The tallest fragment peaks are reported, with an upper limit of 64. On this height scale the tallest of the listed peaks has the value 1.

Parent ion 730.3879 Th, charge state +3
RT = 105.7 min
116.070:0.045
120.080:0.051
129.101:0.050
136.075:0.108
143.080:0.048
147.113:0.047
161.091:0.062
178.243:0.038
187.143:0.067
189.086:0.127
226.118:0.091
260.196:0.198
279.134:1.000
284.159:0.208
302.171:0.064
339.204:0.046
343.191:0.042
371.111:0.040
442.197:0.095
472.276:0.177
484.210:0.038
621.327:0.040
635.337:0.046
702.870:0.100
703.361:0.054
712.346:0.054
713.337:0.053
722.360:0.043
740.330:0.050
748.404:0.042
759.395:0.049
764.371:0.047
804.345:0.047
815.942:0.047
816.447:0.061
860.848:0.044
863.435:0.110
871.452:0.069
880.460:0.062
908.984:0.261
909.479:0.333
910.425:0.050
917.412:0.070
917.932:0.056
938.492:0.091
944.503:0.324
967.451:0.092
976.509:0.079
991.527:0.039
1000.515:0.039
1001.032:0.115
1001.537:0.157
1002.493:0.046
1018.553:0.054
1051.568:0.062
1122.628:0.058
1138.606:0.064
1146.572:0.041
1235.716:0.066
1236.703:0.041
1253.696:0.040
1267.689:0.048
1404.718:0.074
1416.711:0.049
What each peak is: 120.080 (imm(F)), 129.101 (y1-H2O), 136.075 (imm(Y)), 147.113 (y1), 161.091 (a2), 189.086 (b2), 260.196 (y2), 284.159 (b3-H2O), 302.171 (b3), 472.276 (y4), 635.337 (y5), 702.870 (y11 2+), 759.395 (y12 2+), 815.942 (y13 2+), 816.447 (y13 2+ isotope), 863.435 (y7), 871.452 (y14-H2O 2+), 880.460 (y14 2+), 908.984 (y15 2+), 909.479 (y15 2+ isotope), 944.503 (y16 2+), 991.527 (y8), 1001.032 (y17 2+), 1001.537 (y17 2+ isotope), 1051.568 (y18 2+), 1138.606 (y9), 1404.718 (y11)
Plausible peptides:
* STIAGELIHEFKDIYPDLK (prob. 0.99)
Modifications: none
Error: +0.1 ppm
Share of listed intensity explained: 51%
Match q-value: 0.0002
Precursor neutral mass: 2188.142 Da
Residues whose order the peaks leave open: H9-E10, D13-I14, P16-D17

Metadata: The sample: organism: Saccharomyces cerevisiae. Protease for the digest: trypsin. Tandem mass spectra were obtained by HCD.